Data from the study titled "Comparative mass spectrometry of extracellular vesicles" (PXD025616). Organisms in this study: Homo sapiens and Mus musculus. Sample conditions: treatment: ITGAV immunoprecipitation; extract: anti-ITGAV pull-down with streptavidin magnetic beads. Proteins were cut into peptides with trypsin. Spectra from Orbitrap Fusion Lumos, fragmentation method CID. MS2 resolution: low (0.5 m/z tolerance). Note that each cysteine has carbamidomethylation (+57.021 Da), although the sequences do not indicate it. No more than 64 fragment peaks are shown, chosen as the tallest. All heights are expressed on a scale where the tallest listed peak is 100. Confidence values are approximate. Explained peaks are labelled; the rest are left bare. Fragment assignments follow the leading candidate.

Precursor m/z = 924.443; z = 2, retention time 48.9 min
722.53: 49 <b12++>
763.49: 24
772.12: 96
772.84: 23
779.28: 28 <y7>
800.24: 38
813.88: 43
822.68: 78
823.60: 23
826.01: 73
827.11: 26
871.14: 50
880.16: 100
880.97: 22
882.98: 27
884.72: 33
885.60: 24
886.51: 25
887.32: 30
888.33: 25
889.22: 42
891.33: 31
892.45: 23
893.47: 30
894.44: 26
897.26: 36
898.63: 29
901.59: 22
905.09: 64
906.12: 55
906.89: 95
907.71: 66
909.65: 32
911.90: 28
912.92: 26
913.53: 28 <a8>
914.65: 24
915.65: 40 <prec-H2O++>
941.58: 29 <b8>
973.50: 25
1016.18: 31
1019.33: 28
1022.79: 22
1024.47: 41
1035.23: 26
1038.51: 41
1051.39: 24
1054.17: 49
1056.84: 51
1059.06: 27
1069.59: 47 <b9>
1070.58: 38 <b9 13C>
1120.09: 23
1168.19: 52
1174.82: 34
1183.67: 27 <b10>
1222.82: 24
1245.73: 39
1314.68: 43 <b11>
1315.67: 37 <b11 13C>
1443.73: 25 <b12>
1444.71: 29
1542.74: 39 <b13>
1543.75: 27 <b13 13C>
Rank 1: DVTLENRLQNMEVTDA
Assignment confidence: high, 99%
Not ruled out: none found
Chemical formula: C75H126N22O30S
Theoretical neutral mass: 1846.8731 Da
Matched intensity: 19%
Measured neutral mass: 1846.871 Da
Order not fixed by the main ion series: D1-L8, T14-A16